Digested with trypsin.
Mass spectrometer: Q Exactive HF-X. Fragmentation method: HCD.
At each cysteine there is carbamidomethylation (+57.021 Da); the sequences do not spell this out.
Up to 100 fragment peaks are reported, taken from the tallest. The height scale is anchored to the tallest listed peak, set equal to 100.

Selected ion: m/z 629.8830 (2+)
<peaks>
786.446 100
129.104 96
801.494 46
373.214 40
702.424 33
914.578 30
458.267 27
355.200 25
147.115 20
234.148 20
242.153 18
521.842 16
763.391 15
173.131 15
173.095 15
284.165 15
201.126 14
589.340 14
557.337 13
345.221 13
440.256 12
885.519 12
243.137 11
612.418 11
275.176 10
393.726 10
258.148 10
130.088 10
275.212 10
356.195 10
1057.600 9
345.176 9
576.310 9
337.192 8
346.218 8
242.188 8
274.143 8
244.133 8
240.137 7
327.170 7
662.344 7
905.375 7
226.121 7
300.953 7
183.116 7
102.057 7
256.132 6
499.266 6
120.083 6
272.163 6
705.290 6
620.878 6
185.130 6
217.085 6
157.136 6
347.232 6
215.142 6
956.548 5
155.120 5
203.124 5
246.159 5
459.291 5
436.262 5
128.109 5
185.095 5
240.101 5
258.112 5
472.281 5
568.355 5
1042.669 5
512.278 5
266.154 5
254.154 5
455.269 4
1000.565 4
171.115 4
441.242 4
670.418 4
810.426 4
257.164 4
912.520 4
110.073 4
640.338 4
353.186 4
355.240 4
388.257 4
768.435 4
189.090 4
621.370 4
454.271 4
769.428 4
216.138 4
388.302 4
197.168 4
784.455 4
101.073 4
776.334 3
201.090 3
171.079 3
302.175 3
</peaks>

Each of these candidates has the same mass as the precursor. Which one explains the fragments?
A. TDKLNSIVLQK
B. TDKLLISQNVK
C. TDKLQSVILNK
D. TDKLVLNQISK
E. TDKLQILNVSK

Candidate D.

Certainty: 0.99
Explained peaks: y1-H2O at 129.104, y7 at 801.494, y6 at 702.424, y8 at 914.578, b4 at 458.267, y1 at 147.115, y2 at 234.148, y9++ at 521.842, y5 at 589.340, b5 at 557.337, b4-H2O at 440.256, y1-NH3 at 130.088, internal-LNQ at 356.195, b3 at 345.176, b3-H2O at 327.170, parent-H2O++ at 620.878, b2 at 217.085, y3 at 347.232, y9 at 1042.669, internal-VLNQ at 455.269, b4-NH3 at 441.242, b6 at 670.418, b8 at 912.520, a2 at 189.090, parent-NH3++ at 621.370, y2-H2O at 216.138, imm Q at 101.073
Probable co-eluting peptide: VTTAVPLTEAQK (2+), giving b2 at 201.126, y2 at 275.176, b3 at 302.175, b4 at 373.214, b5 at 472.281, y5 at 576.310, y7 at 786.446, y8 at 885.519, y9 at 956.548, y10 at 1057.600